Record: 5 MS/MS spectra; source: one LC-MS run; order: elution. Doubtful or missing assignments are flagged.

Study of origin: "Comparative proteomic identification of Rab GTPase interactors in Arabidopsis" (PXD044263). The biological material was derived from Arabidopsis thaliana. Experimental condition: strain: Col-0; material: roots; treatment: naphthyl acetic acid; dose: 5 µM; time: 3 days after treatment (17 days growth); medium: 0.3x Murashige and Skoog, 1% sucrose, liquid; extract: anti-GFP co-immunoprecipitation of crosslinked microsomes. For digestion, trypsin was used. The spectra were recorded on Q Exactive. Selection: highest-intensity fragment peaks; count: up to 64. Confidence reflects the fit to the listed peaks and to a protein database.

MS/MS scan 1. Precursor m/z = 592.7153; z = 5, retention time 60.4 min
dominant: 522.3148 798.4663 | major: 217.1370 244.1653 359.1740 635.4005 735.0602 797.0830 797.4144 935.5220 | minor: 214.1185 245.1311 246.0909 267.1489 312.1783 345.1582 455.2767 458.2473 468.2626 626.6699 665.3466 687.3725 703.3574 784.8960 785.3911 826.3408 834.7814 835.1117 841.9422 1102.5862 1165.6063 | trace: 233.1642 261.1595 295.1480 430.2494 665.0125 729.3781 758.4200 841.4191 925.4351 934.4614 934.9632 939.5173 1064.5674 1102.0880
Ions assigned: 214.1185 NV internal, 217.1370 a2, 245.1311 b2, 246.0909 MN internal, 295.1480 y2-17, 312.1783 y2, 345.1582 MNV internal, 359.1740 b3, 430.2494 a4, 458.2473 b4, 468.2626 y7^2, 522.3148 y4, 626.6699 y15^3, 635.4005 y5, 665.0125 y16^3, 735.0602 y18^3, 797.0830 y20^3, 797.4144 y20^3 isotope, 798.4663 y6, 834.7814 y21^3, 835.1117 y21^3 isotope, 935.5220 y7, 939.5173 y15^2, 1064.5674 y8, 1102.0880 y18^2, 1165.6063 y9
Candidates:
* IMNVLGEPIDERGEIKTEHYLPIHR [very strong]
Modifications: none
Explained intensity: 76%
Measured neutral mass: 2958.540 Da

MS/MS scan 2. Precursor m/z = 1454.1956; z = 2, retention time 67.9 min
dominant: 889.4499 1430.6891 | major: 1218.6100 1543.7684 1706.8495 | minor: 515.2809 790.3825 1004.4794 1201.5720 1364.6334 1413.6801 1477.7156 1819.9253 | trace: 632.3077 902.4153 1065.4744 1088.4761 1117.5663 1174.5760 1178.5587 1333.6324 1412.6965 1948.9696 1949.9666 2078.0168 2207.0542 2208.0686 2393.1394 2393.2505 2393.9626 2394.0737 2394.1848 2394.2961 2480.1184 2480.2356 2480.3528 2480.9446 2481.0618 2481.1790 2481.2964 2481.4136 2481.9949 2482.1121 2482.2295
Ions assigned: 515.2809 b5, 632.3077 y5, 790.3825 y7, 889.4499 y8, 1004.4794 y9, 1088.4761 b10, 1117.5663 y10, 1201.5720 b11, 1218.6100 y11, 1333.6324 y12, 1364.6334 b12, 1412.6965 y13-18, 1413.6801 y13-17, 1430.6891 y13, 1477.7156 b13, 1543.7684 y14, 1706.8495 y15, 1819.9253 y16, 1948.9696 y17, 1949.9666 y17 isotope, 2078.0168 y18, 2207.0542 y19, 2208.0686 y19 isotope, 2393.1394 y21, 2480.1184 y22
Candidates:
* DALKSGEEEELYLPDTIDVGTSNQQR [very strong]
Modifications: none
Explained intensity: 90%
Measured neutral mass: 2906.377 Da

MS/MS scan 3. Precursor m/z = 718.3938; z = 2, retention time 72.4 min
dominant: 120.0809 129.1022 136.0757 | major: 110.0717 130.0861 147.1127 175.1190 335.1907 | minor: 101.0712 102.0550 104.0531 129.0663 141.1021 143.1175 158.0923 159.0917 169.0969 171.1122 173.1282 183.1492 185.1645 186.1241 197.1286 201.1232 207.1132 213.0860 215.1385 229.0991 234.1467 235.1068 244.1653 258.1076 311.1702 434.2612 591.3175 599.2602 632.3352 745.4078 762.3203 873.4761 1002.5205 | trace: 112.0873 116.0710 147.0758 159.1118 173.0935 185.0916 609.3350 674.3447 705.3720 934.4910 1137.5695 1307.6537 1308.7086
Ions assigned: 101.0712 immonium Q, 102.0550 immonium E, 120.0809 immonium F, 129.1022 y1-18, 130.0861 y1-17, 147.1127 y1, 169.0969 b2-17, 186.1241 b2, 234.1467 y2, 335.1907 y3, 434.2612 y4, 632.3352 b6, 674.3447 y6-17, 873.4761 b8, 934.4910 y8-17, 1002.5205 b9, 1137.5695 y10
Candidates:
* KGIADFLQEVTSK [very strong]
Modifications: none
Explained intensity: 49%
Measured neutral mass: 1434.773 Da

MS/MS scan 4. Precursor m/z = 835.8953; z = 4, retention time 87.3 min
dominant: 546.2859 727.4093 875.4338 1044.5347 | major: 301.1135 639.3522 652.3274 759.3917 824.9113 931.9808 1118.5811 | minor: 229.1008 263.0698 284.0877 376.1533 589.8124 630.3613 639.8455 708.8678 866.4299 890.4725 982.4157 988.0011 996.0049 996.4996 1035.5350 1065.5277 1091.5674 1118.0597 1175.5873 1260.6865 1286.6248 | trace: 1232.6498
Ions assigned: 263.0698 M[Oxidation]D internal, 284.0877 b3-17, 301.1135 b3, 376.1533 LM[Oxidation]D internal, 546.2859 y9^2, 652.3274 y11^2, 708.8678 y12^2, 759.3917 y13^2, 824.9113 y14^2, 866.4299 y15-18^2, 875.4338 y15^2, 931.9808 y16^2, 996.0049 y17^2, 996.4996 y17^2 isotope, 1035.5350 y18-18^2, 1044.5347 y18^2, 1091.5674 y9, 1118.0597 y19^2, 1175.5873 y20^2, 1286.6248 y11-17
Candidates:
* GNEMAEVLM[Oxidation]DFPQLTMTLPDGREESVMKR [moderate]
* GNEM[Oxidation]AEVLMDFPQLTMTLPDGREESVMKR [very weak]
Measured neutral mass: 3339.552 Da

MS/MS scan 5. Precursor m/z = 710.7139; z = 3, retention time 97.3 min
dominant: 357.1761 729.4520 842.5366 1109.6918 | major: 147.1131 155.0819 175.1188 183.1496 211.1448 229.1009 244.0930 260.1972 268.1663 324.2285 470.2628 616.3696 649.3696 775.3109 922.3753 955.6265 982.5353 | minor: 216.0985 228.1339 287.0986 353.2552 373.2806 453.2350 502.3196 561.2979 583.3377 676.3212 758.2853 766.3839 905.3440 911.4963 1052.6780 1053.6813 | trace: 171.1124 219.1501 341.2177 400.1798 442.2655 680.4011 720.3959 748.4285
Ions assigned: 147.1131 y1, 155.0819 GP internal, 171.1124 b2, 183.1496 PL-28 internal, 211.1448 PL internal, 216.0985 SQ internal, 228.1339 LN internal, 244.0930 NE internal, 260.1972 y2, 268.1663 GPL internal, 287.0986 GND internal, 324.2285 PLL internal, 341.2177 LLN internal, 357.1761 LNE internal, 373.2806 y3, 400.1798 b4, 470.2628 LLNE internal, 502.3196 y4, 616.3696 y5, 680.4011 PLLLNE internal, 729.4520 y6, 758.2853 b7-17, 775.3109 b7, 842.5366 y7, 905.3440 b8-17, 922.3753 b8, 955.6265 y8, 1052.6780 y9, 1109.6918 y10
Candidates:
* IGNDC[Carbamidomethyl]SQFVGPLLLNELLK [very strong]
Modifications: carbamidomethylation on C5
Explained intensity: 78%
Measured neutral mass: 2129.120 Da